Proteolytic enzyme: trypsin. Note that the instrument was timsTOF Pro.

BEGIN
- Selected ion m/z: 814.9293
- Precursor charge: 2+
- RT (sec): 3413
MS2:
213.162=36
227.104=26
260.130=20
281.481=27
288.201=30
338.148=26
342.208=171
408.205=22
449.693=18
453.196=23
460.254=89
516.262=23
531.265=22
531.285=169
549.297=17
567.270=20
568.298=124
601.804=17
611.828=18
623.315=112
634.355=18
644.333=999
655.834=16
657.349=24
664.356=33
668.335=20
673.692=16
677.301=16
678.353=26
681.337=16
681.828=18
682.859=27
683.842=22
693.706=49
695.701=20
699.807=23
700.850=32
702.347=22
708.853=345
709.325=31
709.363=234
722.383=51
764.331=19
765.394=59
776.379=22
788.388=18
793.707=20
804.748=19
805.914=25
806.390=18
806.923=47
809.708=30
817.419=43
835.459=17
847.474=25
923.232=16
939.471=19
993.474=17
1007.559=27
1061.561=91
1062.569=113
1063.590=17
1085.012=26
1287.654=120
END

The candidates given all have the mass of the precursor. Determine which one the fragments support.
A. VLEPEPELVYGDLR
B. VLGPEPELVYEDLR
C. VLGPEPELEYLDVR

Candidate A: VLEPEPELVYGDLR. Number of matched b and y ions: 13 for A, 6 for B and 5 for C.

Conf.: confident, 99%
Labelled peaks: 644.333 y11(2+) | 708.853 y12(2+) | 531.285 y9(2+) | 568.298 b5 | 1287.654 y11 | 1062.569 y9 iso1 | 623.315 y5 | 1061.561 y9 | 460.254 y4 | 765.394 y13(2+) | 722.383 y6 | 213.162 b2 | 288.201 y2 | 227.104 internal EP | 805.914 parent-H2O(2+) | 453.196 internal EPEP | 776.379 b7-H2O | 835.459 y7